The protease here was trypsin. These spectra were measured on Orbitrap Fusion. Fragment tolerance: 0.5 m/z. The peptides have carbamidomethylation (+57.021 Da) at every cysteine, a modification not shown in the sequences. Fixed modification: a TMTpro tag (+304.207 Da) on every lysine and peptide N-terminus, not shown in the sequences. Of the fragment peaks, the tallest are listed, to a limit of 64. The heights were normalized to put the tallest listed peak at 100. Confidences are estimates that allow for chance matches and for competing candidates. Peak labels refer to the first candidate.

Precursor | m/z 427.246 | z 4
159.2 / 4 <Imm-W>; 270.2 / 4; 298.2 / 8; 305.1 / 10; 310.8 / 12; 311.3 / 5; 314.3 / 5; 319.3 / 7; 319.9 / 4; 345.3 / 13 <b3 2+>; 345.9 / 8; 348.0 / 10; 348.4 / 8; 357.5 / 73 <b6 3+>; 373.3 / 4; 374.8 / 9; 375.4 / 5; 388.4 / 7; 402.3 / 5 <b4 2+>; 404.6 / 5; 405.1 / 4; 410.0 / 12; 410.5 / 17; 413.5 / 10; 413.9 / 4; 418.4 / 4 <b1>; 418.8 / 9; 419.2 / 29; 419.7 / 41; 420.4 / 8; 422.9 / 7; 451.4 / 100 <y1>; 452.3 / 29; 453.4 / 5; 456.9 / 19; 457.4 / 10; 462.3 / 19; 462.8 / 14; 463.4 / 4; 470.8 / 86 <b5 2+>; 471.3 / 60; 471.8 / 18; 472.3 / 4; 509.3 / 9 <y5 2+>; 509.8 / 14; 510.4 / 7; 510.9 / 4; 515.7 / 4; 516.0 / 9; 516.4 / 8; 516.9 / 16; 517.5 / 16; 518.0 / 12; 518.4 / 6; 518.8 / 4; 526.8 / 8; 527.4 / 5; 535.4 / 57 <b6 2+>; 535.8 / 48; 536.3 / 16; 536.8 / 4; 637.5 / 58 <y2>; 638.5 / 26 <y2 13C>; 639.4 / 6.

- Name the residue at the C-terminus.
  Lysine, symbol K.

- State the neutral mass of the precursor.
  Applying (m/z − 1.00728) × 4 yields 1704.955 Da.

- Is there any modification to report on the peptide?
  None.

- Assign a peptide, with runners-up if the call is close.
  LRDNHEWK 0.95